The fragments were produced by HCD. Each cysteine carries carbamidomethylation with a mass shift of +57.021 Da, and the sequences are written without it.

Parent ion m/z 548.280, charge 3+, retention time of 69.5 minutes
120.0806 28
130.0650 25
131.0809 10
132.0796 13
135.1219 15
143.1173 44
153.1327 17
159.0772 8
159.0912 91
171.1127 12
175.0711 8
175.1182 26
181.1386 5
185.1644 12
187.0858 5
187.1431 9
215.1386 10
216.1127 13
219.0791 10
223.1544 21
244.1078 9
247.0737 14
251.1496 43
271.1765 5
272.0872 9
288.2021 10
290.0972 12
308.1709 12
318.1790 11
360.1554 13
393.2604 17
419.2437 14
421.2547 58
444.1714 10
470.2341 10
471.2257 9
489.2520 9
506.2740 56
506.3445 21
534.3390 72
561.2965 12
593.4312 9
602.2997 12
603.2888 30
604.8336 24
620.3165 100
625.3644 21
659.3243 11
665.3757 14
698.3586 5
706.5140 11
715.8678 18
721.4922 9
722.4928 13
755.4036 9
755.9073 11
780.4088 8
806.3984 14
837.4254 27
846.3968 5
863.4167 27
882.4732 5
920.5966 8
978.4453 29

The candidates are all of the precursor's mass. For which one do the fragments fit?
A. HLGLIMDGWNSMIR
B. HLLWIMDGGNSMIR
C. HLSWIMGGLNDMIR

Answer A: HLGLIMDGWNSMIR. b and y ions matched: 15 for A, 6 for B and 4 for C.

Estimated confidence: firm
Assignments:
mz,ion
143.12,internal LG-CO
159.09,Imm-W
171.11,internal LG
175.12,y1+
216.11,internal GW-CO
219.08,internal SM
223.15,a2+
244.11,internal GW
247.07,internal MD
251.15,b2+
271.18,y2-NH3+
288.20,y2+
308.17,b3+
360.16,internal IMD
393.26,a4+
419.24,y3+
421.25,b4+
489.25,y4-NH3+
506.27,y4+
506.34,a5+
534.34,b5+
603.29,y5-NH3+
620.32,y5+
659.32,y11-H2O++
665.38,b6+
780.41,b7+
806.40,y6+
837.43,b8+
846.40,y7-NH3+
863.42,y7+
978.45,y8+